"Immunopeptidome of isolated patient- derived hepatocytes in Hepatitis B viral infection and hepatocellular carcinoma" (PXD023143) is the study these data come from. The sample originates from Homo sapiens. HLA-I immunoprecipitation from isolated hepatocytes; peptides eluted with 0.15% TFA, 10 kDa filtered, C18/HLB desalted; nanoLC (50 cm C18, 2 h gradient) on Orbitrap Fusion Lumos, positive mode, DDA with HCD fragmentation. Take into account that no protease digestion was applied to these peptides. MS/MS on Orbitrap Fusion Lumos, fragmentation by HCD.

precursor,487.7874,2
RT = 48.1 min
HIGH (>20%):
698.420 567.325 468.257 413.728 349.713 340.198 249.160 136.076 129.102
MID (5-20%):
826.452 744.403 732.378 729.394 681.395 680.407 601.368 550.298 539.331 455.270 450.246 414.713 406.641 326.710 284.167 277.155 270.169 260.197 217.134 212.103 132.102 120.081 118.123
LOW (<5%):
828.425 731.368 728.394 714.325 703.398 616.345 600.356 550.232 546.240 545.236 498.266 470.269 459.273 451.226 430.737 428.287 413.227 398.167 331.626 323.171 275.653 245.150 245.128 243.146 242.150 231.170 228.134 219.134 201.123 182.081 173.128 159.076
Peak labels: 132.102 y1+, 136.076 imm Y, 212.103 int PN, 228.134 int QV, 231.170 y2+, 243.146 int NK, 249.160 a2+, 277.155 b2+, 340.198 int PNK, 349.713 y6++, 413.728 b7-NH3++, 468.257 int PNKQ, 470.269 int NKQV, 567.325 int PNKQV, 601.368 y5+, 616.345 b5+, 681.395 y6-NH3+, 698.420 y6+, 744.403 b6+, 826.452 b7-NH3+
Candidates, best first:
* YLPNKQVL (confident)
Share of listed intensity explained: 67% | Bond coverage: 5 of 7 | From protein: GTP cyclohydrolase 1 (GCH1, P30793) | Location: 156-163 | Protein's organism: Homo sapiens | Measured neutral mass: 973.560 Da